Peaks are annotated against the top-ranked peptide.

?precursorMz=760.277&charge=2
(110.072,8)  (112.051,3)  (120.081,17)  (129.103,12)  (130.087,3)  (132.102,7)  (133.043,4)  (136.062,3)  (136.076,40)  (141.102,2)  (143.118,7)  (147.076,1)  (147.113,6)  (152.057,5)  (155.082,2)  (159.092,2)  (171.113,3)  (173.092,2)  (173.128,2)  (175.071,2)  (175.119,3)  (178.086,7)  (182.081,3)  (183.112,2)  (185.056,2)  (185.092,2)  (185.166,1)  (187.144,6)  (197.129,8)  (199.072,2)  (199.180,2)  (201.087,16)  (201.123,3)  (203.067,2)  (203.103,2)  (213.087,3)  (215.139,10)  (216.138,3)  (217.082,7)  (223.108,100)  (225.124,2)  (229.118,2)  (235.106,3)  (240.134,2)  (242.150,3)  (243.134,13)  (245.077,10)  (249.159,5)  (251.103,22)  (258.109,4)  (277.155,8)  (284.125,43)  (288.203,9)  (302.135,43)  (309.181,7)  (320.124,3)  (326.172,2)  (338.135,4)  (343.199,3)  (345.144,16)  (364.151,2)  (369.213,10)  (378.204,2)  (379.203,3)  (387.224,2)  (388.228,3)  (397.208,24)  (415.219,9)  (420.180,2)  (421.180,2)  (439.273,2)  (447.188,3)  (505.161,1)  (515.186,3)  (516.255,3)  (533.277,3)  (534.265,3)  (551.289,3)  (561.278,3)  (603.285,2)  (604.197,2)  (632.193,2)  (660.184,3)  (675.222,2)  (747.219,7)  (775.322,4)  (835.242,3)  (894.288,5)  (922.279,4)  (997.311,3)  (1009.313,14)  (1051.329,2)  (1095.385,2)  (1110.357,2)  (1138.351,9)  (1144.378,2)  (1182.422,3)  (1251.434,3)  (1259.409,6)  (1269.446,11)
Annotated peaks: y1 +L (132.102); y6 (775.322); y8 +C(+57.02)C(+57.02) (1095.385); y9 +S (1182.422); y10 +S (1269.446); b2 +SY (251.103); b3 +S (338.135); b8 (997.311); b9 +F (1144.378); b10 +D (1259.409); y2-H2O (243.134); y10-H2O (1251.434); b3-H2O (320.124); a2 (223.108); int. HDFD (515.186); immonium H (110.072); immonium F (120.081); immonium C(cam) (133.043); immonium Y (136.076)
Top candidate: SYSSC(+57.02)C(+57.02)HDFDEL (confidence 95%)
Modifications: carbamidomethylation on C5 and carbamidomethylation on C6; Formula: C62H86N16O25S2; Theoretical neutral mass: 1518.5391 Da; Backbone bonds with an ion: 8 of 11; From protein: Autotaxin (Enpp2, Q9R1E6); Position in protein: 81-92; Organism: Mus musculus; Specificity: one end was not made by the enzyme; Stretches of unproven order: S1-Y2, H7-D8

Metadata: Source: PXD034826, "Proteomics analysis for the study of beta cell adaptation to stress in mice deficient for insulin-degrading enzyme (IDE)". Sampled organism(s): Mus musculus. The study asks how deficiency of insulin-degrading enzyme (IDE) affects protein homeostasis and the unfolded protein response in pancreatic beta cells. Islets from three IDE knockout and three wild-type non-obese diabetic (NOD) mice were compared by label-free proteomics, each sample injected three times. Sample conditions: strain: NOD; material: pancreatic islets. Protease used: trypsin. Acquisition was done on timsTOF. The software merged each recognised isotope cluster into one peak at charge 1.